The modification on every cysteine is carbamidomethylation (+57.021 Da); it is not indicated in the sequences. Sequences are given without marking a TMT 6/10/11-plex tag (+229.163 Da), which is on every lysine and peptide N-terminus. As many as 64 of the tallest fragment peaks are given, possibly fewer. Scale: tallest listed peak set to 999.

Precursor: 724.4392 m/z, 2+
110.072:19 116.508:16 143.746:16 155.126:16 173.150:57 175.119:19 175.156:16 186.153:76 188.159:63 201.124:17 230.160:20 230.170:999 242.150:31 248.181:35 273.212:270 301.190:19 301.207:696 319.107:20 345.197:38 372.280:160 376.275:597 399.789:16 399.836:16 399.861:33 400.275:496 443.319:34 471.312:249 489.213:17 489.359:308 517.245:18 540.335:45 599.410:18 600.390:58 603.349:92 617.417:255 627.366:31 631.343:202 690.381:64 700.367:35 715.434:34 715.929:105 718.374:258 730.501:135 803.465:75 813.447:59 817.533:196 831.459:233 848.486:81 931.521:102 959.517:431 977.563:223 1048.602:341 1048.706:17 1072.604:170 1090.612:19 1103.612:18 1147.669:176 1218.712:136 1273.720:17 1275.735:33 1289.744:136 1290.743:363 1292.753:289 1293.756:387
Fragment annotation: {"y_1 +K": 376.275, "y_2 +I": 489.359, "y_3 +Q": 617.417, "y_4 +L": 730.501, "y_5 +S": 817.533, "y_6 +C": 977.563, "y_7 +A": 1048.602, "y_8 +V": 1147.669, "b_1 +A": 301.207, "b_2 +V": 400.275, "b_3 +A": 471.312, "b_4 +C": 631.343, "b_5 +S": 718.374, "b_6 +L": 831.459, "b_7 +Q": 959.517, "b_8 +I": 1072.604, "y_3-H2O": 599.410, "y_3-NH3": 600.390, "b_5-H2O": 700.367, "b_6-H2O": 813.447, "a_1": 273.212, "a_2": 372.280, "a_3": 443.319, "a_4": 603.349, "a_5": 690.381, "a_6": 803.465, "a_7": 931.521, "parent-H2O²⁺": 715.434, "parent-NH3²⁺": 715.929, "internal SL": 201.124, "internal LQ": 242.150, "internal ACS": 319.107, "internal CSLQ": 489.213, "whole tag": 230.170}
Suggested sequence: AVACSLQIK, confident
PTMs: only the fixed ones
Calculated monoisotopic mass: 1446.8634 Da
Share of listed intensity explained: 78%
Bond coverage: 8 of 8
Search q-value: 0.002
Neutral mass: 1446.864 Da

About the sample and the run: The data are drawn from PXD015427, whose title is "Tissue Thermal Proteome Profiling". The sample derives from Rattus norvegicus. Digestion protease: trypsin. Precursors were fragmented using HCD; instrument: Q Exactive.